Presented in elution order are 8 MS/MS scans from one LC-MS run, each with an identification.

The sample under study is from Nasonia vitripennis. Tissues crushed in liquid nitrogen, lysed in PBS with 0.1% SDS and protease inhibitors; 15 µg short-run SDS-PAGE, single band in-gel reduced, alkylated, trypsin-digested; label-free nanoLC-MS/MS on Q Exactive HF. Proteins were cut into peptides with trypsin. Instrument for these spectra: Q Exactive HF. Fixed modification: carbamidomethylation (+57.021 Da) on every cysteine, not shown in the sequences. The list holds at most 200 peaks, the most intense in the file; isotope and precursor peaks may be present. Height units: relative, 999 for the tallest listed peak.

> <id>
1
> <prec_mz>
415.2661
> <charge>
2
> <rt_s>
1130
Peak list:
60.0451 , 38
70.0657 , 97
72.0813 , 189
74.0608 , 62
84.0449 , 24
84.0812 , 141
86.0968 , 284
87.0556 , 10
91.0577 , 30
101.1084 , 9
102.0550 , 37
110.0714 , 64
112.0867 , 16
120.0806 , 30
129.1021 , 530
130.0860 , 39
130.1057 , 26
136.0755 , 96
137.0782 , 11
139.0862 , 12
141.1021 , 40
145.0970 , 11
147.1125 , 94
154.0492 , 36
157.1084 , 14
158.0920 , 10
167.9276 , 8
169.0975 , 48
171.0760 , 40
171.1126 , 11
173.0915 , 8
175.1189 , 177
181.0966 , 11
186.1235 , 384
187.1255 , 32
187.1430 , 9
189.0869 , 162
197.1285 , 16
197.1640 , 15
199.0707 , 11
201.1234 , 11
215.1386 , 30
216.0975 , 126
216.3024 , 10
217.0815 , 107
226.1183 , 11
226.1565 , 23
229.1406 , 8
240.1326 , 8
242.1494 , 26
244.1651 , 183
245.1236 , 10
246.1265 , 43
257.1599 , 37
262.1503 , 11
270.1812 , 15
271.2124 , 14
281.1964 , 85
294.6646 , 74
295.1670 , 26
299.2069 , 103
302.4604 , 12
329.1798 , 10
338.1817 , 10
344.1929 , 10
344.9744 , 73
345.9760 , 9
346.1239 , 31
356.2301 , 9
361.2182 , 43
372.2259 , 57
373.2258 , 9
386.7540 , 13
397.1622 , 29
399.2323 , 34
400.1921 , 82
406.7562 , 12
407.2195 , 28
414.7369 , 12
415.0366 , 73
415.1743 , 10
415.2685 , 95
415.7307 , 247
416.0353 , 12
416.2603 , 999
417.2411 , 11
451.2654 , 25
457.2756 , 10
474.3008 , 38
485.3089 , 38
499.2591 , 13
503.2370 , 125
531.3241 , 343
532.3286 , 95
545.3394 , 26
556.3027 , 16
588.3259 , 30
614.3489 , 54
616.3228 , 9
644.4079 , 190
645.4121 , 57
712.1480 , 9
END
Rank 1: GKIGIVSR, confident
Modified residues: none
Precursor error: -0.6 ppm
Explained intensity: 37%
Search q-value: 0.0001
Neutral mass: 828.518 Da
Annotation:
Imm-S	60.0451
Imm-V	72.0813
Imm-K-NH3	84.0812
Imm-L/I	86.0968
Imm-K	101.1084
Imm-R-NH3	112.0867
y1-H2O	157.1084
y1-NH3	158.0920
b2-NH3	169.0975
y1	175.1189
b2	186.1235
b2 isotope	187.1255
b5-H2O++	226.1565
y4-NH3++	229.1406
y2-NH3	245.1236
y5-H2O++	257.1599
y2	262.1503
int(GIV)	270.1812
a3	271.2124
b3-H2O	281.1964
b3	299.2069
y3-NH3	344.1929
b4	356.2301
y3	361.2182
y7++	386.7540
precursor-NH3++	406.7562
precursor++	415.2685
y4-NH3	457.2756
y4	474.3008
y5	531.3241
y5 isotope	532.3286
y6	644.4079
y6 isotope	645.4121

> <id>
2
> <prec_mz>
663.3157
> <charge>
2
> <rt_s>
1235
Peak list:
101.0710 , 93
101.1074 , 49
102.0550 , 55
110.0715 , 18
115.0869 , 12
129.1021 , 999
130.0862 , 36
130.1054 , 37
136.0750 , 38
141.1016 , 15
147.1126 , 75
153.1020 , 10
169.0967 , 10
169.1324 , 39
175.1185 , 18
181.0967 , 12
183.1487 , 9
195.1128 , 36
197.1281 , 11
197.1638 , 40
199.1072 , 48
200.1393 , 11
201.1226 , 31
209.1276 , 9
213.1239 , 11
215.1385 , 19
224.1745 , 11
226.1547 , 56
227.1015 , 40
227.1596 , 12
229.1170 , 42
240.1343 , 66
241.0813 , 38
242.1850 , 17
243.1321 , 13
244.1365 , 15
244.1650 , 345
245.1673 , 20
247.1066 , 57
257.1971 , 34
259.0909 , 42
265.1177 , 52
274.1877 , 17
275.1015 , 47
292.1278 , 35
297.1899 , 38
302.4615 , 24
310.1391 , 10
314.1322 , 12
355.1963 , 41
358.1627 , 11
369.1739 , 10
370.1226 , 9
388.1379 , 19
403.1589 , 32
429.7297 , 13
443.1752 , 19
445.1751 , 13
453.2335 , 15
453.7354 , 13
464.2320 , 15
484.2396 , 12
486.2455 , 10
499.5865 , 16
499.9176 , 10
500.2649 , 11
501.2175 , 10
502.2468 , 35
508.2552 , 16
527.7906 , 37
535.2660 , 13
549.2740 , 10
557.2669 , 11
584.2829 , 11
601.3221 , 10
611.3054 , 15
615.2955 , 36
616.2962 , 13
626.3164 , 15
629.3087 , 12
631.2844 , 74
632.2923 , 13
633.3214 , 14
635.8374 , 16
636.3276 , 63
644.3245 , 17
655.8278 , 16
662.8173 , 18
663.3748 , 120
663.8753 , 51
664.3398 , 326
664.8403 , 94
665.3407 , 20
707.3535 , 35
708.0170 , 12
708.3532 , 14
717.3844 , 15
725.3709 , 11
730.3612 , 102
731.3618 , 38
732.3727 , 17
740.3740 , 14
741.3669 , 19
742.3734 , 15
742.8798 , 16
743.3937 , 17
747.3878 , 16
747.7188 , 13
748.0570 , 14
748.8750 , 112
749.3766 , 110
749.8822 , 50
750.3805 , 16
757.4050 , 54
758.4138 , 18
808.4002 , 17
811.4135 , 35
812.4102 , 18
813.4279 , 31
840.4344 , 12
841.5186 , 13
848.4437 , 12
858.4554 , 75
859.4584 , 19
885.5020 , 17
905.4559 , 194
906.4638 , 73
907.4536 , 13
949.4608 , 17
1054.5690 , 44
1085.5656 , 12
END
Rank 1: EYQPTATADTTK, confident
Modified residues: none
Precursor error: +1.6 ppm
Explained intensity: 36%
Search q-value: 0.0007
Neutral mass: 1324.617 Da
Annotation:
Imm-Q	101.0710
Imm-K	101.1074
a1	102.0550
y1-H2O	129.1021
y1-NH3	130.0862
y1-H2O isotope	130.1054
Imm-Y	136.0750
y1	147.1126
a2	265.1177
b2-H2O	275.1015
b3-H2O	403.1589
y9++	453.2335
y9++ isotope	453.7354
y4	464.2320
y10-H2O++	508.2552
y5	535.2660
y6	636.3276
y7	707.3535
y7 isotope	708.3532
y8	808.4002
y9	905.4559
y9 isotope	906.4638

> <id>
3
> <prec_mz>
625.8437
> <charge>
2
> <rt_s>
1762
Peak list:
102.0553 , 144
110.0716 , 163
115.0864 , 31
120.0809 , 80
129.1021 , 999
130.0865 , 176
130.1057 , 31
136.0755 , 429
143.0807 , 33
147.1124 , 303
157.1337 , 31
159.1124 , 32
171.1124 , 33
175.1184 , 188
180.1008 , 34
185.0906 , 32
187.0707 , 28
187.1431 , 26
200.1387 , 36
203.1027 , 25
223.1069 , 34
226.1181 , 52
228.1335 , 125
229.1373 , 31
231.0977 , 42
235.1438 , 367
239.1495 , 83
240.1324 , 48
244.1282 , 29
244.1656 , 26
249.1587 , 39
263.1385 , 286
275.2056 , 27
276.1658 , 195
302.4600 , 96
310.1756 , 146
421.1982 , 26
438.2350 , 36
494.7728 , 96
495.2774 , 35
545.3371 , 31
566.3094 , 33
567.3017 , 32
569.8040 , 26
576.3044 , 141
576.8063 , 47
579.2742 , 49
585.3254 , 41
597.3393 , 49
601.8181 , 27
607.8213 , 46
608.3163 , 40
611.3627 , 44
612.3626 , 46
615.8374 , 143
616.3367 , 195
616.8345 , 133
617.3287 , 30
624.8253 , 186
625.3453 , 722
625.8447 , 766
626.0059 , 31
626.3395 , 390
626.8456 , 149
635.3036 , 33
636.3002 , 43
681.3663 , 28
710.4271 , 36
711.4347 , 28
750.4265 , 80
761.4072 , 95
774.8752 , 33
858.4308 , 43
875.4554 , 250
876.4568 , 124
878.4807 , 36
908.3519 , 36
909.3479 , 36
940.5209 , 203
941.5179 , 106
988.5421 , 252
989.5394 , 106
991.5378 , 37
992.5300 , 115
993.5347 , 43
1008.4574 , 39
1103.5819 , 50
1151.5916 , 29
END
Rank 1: VYLNSELREK, confident
Modified residues: none
Precursor error: +5.0 ppm
Explained intensity: 41%
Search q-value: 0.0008
Neutral mass: 1249.673 Da
Annotation:
Imm-E	102.0553
y1-H2O	129.1021
y1-NH3	130.0865
y1-H2O isotope	130.1057
Imm-Y	136.0755
y1	147.1124
a2	235.1438
b2	263.1385
y7++	438.2350
y8++	494.7728
y8++ isotope	495.2774
y4	545.3371
y9-H2O++	567.3017
y9++	576.3044
y9++ isotope	576.8063
precursor-NH3++	617.3287
y6	761.4072
y7-NH3	858.4308
y7	875.4554
y7 isotope	876.4568
y8	988.5421
y8 isotope	989.5394
y9	1151.5916

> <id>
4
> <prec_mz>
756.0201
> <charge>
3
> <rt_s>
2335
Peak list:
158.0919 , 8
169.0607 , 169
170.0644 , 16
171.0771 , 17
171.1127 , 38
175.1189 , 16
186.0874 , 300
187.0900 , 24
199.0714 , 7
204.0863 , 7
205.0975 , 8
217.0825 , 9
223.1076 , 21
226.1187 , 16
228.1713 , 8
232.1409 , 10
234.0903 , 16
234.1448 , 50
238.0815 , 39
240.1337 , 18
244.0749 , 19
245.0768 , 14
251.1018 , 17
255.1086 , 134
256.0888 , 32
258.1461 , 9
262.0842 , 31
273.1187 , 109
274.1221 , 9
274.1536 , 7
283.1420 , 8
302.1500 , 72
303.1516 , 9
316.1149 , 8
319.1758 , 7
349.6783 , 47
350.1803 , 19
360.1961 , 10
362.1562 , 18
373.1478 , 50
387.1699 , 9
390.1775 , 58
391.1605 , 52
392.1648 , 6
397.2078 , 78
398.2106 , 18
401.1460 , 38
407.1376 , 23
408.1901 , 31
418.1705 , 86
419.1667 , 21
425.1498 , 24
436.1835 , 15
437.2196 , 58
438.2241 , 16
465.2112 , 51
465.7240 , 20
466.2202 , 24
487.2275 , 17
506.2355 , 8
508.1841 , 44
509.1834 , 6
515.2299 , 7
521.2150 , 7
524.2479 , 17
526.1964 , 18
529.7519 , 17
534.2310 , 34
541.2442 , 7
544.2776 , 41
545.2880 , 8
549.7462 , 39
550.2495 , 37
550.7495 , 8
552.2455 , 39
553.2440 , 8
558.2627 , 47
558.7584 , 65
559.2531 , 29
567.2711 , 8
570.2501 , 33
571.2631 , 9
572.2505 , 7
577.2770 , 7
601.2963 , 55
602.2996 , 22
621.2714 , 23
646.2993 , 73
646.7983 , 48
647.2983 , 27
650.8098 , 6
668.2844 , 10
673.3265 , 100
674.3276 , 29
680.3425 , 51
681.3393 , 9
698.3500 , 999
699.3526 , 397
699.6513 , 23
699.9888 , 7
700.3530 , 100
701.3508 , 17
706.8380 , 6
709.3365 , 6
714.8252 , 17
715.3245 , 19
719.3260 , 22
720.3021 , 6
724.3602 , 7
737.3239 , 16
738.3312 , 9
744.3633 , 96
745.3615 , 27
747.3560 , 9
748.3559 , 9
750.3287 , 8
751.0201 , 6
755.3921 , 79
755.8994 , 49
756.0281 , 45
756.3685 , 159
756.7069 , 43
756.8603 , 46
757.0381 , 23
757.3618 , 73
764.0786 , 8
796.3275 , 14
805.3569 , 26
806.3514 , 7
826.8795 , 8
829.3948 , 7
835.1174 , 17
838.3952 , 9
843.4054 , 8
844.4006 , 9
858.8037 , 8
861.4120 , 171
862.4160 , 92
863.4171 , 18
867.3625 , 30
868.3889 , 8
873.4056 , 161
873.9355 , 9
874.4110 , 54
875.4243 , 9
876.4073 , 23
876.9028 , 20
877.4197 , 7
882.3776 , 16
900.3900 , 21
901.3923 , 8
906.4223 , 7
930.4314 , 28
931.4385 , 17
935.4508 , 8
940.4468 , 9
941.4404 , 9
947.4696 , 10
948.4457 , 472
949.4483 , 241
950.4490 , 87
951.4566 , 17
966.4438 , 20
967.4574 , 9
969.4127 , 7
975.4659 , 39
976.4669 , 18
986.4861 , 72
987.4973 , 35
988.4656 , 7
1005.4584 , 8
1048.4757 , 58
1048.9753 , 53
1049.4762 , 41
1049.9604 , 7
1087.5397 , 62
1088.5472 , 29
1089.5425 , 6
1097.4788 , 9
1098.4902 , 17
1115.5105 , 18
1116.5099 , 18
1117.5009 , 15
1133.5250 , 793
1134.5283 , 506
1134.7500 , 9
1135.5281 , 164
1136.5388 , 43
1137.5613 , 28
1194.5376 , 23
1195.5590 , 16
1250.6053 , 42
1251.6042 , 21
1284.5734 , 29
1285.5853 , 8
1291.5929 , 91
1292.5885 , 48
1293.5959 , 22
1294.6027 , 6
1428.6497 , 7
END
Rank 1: AVSEQVSHHPPMVAQFCEGR, confident
Modified residues: only the fixed ones
Precursor error: -1.5 ppm
Explained intensity: 17%
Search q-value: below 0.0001
Neutral mass: 2265.038 Da
Annotation:
y1-NH3	158.0919
b2	171.1127
y1	175.1189
y2	232.1409
b3-H2O	240.1337
b3	258.1461
y4	521.2150
y11++	646.2993
y11++ isotope	646.7983
y11++ 2nd isotope	647.2983
b12++	650.8098
y5	668.2844
y12++	714.8252
y12++ isotope	715.3245
y14++	826.8795
y15++	876.4073
y15++ isotope	876.9028
a9	947.4696
y8	966.4438
b9	975.4659
b9 isotope	976.4669
y18++	1048.4757
y18++ isotope	1048.9753
y18++ 2nd isotope	1049.4762
y9	1097.4788
precursor++	1133.5250
y10	1194.5376
y11	1291.5929
y11 isotope	1292.5885
y11 2nd isotope	1293.5959
y11 3rd isotope	1294.6027
y12	1428.6497

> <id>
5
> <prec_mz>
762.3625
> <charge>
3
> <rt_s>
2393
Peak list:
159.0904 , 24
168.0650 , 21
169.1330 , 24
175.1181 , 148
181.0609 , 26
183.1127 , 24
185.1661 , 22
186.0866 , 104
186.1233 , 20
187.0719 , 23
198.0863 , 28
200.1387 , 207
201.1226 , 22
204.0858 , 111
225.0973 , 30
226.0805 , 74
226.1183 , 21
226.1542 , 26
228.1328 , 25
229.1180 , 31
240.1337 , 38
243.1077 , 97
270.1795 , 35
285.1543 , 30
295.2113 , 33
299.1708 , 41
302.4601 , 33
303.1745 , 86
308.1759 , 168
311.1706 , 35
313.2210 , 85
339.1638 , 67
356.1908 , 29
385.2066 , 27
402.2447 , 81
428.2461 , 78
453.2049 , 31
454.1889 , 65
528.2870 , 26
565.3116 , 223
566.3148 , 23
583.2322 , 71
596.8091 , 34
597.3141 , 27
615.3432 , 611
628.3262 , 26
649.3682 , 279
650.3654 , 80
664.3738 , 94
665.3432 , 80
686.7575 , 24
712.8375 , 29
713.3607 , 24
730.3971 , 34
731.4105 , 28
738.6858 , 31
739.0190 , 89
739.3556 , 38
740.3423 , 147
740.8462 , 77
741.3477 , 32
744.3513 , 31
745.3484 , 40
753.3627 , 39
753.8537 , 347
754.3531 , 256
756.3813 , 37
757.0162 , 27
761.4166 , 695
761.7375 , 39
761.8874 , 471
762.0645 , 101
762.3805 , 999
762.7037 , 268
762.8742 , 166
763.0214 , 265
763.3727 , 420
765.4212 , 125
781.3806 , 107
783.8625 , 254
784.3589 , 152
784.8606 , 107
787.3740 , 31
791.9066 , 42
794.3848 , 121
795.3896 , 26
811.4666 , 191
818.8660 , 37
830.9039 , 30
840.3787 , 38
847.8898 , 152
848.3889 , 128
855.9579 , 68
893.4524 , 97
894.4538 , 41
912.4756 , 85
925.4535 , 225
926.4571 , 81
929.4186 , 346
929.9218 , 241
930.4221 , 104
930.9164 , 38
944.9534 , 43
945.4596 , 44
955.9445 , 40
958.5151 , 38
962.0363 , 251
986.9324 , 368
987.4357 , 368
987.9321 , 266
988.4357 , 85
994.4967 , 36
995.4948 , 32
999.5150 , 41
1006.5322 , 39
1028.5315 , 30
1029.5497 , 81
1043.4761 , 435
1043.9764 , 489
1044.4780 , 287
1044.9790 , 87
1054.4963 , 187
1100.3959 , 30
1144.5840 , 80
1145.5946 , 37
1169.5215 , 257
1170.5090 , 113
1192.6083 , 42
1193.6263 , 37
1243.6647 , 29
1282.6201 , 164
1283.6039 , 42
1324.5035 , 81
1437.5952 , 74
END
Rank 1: AKIDYQSPNGCMRDPTIYR, probable
Modified residues: only the fixed ones
Precursor error: -3.1 ppm
Explained intensity: 33%
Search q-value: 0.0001
Neutral mass: 2284.066 Da
Annotation:
y1	175.1181
b2-NH3	183.1127
b2	200.1387
b3-H2O	295.2113
b3	313.2210
b4	428.2461
y5	649.3682
y18+++	738.6858
y12++	740.3423
y12++ isotope	740.8462
y12++ 2nd isotope	741.3477
y13++	783.8625
y13++ isotope	784.3589
y13++ 2nd isotope	784.8606
b14++	818.8660
y14++	847.8898
y14++ isotope	848.3889
y15++	929.4186
y15++ isotope	929.9218
y15++ 2nd isotope	930.4221
y15++ 3rd isotope	930.9164
y16++	986.9324
y16++ isotope	987.4357
y16++ 2nd isotope	987.9321
y16++ 3rd isotope	988.4357
y17++	1043.4761
y17++ isotope	1043.9764
y17++ 2nd isotope	1044.4780
y17++ 3rd isotope	1044.9790

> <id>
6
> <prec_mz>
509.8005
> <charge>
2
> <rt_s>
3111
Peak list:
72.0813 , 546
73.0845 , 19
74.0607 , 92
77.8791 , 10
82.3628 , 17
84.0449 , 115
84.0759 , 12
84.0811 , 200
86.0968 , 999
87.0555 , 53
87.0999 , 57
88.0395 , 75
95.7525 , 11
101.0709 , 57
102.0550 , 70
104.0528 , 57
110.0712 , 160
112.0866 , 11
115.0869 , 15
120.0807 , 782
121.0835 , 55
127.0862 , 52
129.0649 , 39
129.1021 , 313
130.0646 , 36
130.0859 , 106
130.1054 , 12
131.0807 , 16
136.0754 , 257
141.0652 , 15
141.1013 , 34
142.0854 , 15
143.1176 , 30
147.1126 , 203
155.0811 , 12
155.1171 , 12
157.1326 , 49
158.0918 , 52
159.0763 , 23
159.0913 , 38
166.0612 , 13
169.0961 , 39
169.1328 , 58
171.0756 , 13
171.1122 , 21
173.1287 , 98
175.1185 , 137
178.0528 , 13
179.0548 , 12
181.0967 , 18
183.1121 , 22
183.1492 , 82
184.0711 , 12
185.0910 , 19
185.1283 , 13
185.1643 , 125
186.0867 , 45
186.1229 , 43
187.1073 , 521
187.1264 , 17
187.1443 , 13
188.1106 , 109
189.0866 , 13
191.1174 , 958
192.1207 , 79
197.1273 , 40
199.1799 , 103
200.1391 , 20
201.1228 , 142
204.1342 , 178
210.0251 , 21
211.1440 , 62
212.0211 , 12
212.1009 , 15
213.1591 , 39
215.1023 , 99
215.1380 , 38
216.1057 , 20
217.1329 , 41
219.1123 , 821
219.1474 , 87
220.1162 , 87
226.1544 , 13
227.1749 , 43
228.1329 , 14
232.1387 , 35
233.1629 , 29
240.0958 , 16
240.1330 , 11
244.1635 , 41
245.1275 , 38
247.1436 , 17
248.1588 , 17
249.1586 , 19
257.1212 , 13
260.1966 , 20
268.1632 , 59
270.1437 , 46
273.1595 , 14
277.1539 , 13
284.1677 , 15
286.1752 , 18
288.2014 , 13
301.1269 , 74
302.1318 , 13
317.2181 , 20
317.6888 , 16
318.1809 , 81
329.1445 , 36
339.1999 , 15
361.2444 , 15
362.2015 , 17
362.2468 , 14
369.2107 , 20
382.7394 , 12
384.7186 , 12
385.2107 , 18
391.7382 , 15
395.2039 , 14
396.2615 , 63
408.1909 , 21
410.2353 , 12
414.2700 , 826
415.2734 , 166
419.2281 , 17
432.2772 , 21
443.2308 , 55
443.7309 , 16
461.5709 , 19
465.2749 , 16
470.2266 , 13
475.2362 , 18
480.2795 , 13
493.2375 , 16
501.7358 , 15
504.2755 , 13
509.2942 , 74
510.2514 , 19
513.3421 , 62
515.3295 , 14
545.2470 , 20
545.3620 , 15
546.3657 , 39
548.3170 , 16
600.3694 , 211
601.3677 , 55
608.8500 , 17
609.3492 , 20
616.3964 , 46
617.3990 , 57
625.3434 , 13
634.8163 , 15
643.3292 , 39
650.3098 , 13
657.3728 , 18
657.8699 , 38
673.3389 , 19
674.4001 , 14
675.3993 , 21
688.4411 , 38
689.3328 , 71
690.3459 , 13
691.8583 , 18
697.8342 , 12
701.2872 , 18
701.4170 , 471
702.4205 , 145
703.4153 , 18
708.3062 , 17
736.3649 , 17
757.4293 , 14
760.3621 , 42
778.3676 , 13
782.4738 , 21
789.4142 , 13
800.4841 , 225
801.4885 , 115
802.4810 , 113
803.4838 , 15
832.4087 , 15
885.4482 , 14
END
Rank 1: AFVTSVPIGK, confident
Modified residues: none
Precursor error: +0.6 ppm
Explained intensity: 70%
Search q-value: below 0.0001
Neutral mass: 1017.586 Da
Annotation:
Imm-V	72.0813
Imm-V isotope	73.0845
Imm-T	74.0607
Imm-K-NH3	84.0811
Imm-L/I	86.0968
Imm-L/I isotope	87.0999
Imm-F	120.0807
Imm-F isotope	121.0835
y1-H2O	129.1021
y1-NH3	130.0859
y1-H2O isotope	130.1054
int(IG-CO)	143.1176
y1	147.1126
int(VP-CO)	169.1328
int(TS-H2O)	171.0756
int(IG)	171.1122
int(VT-CO)	173.1287
int(VT-H2O)	183.1121
int(PI-CO)	183.1492
y2-H2O	186.1229
y2-NH3	187.1073
y2-NH3 isotope	188.1106
int(TS)	189.0866
a2	191.1174
a2 isotope	192.1207
int(VP)	197.1273
int(VT)	201.1228
y2	204.1342
int(PI)	211.1440
b2	219.1123
int(FV-CO)	219.1474
b2 isotope	220.1162
int(FV)	247.1436
int(PIG)	268.1632
y3	317.2181
b3	318.1809
int(TSVP)	385.2107
y8-H2O++	391.7382
y4-H2O	396.2615
y4	414.2700
y4 isotope	415.2734
b4	419.2281
y9-H2O++	465.2749
y5	513.3421
y6	600.3694
y6 isotope	601.3677
y7	701.4170
y7 isotope	702.4205
y8-H2O	782.4738
y8	800.4841
y8 isotope	801.4885

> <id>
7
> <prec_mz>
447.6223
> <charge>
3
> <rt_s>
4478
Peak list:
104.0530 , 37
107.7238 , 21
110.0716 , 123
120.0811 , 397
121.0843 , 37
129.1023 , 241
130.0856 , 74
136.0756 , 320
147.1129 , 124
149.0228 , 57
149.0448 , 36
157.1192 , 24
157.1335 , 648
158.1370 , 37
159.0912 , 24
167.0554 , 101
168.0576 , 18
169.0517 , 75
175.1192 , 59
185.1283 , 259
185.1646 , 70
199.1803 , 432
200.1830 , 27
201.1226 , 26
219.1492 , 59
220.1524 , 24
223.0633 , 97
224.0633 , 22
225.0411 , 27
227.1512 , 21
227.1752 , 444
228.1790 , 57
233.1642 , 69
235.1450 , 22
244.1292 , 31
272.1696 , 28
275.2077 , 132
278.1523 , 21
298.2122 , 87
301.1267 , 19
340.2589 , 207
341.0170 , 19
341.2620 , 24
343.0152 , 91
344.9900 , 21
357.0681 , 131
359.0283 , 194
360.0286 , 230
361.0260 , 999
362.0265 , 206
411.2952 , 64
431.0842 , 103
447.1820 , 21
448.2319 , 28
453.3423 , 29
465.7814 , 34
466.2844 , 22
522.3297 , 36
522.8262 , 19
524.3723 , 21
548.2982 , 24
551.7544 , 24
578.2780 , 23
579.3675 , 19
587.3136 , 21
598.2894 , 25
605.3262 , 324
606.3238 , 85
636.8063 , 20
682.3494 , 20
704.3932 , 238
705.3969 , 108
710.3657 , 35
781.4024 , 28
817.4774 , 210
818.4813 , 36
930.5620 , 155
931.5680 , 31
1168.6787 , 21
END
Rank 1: ALLLLLVGGTDKK, confident
Modified residues: none
Precursor error: +0.9 ppm
Explained intensity: 39%
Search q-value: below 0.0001
Neutral mass: 1339.845 Da
Annotation:
y1-H2O	129.1023
y1-NH3	130.0856
y1	147.1129
a2	157.1335
a2 isotope	158.1370
b2	185.1283
y2	275.2077
b3	298.2122
int(LLL)	340.2589
int(LLL) isotope	341.2620
b4	411.2952
int(LLLL)	453.3423
y9++	465.7814
y9++ isotope	466.2844
y10++	522.3297
y10++ isotope	522.8262
y5	548.2982
y6-H2O	587.3136
y6	605.3262
y6 isotope	606.3238
y7	704.3932
y7 isotope	705.3969
y8	817.4774
y8 isotope	818.4813
y9	930.5620
y9 isotope	931.5680

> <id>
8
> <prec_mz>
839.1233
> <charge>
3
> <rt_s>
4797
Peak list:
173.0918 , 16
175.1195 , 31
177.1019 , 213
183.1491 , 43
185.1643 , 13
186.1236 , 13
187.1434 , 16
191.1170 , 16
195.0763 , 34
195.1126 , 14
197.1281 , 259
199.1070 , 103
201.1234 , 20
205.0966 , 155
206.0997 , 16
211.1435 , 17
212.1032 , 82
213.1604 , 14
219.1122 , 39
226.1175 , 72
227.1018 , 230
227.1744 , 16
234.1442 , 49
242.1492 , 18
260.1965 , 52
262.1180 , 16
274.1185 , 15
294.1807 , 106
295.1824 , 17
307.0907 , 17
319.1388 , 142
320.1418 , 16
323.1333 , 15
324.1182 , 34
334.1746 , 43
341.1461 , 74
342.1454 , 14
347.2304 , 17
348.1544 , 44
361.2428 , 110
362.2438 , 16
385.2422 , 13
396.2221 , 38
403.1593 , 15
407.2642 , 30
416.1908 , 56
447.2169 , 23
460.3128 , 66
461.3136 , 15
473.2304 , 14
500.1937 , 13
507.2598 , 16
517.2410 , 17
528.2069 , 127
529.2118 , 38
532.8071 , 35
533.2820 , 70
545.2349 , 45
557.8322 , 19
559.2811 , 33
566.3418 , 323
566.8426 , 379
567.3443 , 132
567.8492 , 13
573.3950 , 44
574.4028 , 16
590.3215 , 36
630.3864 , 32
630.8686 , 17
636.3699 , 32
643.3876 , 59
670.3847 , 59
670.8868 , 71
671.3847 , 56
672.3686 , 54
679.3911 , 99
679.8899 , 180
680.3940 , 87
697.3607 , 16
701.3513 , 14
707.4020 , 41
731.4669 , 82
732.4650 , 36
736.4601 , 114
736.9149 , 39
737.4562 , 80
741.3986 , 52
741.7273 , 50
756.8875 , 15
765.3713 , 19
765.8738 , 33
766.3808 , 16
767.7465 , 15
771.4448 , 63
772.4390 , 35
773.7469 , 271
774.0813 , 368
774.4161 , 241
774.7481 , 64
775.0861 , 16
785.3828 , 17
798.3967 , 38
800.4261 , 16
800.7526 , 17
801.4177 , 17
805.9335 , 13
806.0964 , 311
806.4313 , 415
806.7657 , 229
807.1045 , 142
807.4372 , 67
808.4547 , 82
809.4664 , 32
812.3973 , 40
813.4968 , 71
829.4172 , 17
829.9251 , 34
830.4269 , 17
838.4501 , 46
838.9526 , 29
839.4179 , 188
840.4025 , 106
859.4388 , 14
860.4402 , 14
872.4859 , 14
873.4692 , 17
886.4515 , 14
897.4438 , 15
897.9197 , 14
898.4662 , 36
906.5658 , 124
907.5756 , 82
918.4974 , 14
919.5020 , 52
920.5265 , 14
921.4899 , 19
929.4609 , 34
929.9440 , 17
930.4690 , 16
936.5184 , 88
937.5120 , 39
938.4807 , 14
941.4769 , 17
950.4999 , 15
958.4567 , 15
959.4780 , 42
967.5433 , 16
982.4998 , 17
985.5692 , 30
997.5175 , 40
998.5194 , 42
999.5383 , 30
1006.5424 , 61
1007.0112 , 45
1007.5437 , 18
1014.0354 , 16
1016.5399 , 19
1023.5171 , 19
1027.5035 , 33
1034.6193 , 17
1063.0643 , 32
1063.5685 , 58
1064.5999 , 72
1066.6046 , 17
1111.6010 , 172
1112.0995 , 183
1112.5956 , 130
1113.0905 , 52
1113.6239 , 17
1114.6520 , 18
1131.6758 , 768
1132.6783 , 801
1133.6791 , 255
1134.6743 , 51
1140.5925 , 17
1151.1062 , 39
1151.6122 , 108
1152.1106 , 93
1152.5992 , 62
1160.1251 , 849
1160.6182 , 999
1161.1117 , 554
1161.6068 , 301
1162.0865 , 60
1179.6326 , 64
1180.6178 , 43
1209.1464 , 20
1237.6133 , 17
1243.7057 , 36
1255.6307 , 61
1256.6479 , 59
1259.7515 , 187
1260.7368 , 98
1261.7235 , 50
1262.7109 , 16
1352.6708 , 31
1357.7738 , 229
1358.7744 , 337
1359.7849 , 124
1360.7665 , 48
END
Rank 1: VPPPINQFTQTLDKQTATQLFK, confident
Modified residues: none
Precursor error: -0.1 ppm
Explained intensity: 41%
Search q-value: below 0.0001
Neutral mass: 2514.348 Da
Annotation:
b2	197.1281
b3	294.1807
b3 isotope	295.1824
y7-NH3++	396.2221
y3	407.2642
y9++	532.8071
y10++	590.3215
y5	636.3699
int(PPINQF)	697.3607
y6	707.4020
y19+++	741.3986
y19+++ isotope	741.7273
y20+++	773.7469
y20+++ isotope	774.0813
y20+++ 2nd isotope	774.4161
y20+++ 3rd isotope	774.7481
y21+++	806.0964
y21+++ isotope	806.4313
y21+++ 2nd isotope	806.7657
y21+++ 3rd isotope	807.1045
y7	808.4547
y8-H2O	918.4974
y8	936.5184
b18-NH3++	982.4998
y17-H2O++	997.5175
y18++	1063.0643
y18++ isotope	1063.5685
y9	1064.5999
b20++	1111.6010
b20++ isotope	1112.0995
b20++ 2nd isotope	1112.5956
b20++ 3rd isotope	1113.0905
y20-H2O++	1151.1062
y20-NH3++	1151.6122
y20-NH3++ isotope	1152.1106
y20++	1160.1251
y20++ isotope	1160.6182
y20++ 2nd isotope	1161.1117
y20++ 3rd isotope	1161.6068
y10	1179.6326